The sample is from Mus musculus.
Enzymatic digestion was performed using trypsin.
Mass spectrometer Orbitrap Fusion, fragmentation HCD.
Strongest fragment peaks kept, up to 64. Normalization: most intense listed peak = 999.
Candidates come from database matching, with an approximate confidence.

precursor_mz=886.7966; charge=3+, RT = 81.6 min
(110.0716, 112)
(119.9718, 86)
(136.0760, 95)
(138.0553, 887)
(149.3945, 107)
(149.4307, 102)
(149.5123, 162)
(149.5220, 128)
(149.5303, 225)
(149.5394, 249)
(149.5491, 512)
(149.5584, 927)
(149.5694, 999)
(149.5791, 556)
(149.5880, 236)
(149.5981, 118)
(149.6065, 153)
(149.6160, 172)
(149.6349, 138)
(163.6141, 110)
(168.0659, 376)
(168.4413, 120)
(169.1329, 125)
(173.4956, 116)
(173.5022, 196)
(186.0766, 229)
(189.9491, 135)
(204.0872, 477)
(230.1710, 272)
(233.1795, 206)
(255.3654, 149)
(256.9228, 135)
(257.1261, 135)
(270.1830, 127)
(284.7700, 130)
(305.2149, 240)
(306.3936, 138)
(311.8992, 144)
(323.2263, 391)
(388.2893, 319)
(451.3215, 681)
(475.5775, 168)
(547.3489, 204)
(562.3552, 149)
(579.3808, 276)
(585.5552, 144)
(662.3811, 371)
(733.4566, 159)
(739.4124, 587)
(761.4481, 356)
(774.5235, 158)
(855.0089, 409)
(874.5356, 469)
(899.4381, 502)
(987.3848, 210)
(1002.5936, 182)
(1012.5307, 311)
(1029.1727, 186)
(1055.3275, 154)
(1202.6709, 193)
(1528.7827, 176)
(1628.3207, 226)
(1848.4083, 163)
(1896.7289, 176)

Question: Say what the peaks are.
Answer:
y1	451.32
y2	579.38
y3	739.41
y4	899.44
y5	1012.53
b2	547.35
b3	662.38
b4	761.45
b5	874.54
b6	1002.59
b8	1202.67
y2-NH3	562.36
a4	733.46
tag ion	305.21

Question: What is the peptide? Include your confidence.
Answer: NK[TMTpro]DVLQAETSQQLC[Carbamidomethyl]C[Carbamidomethyl]QK[TMTpro] [almost certain]

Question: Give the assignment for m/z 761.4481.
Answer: The peak at m/z 761.4481 belongs to b4, i.e. the first 4 residues (NKDV), charge 1+.

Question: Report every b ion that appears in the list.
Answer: b2, b3, b4, b5, b6 and b8.

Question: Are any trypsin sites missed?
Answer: After K2; 1 in total.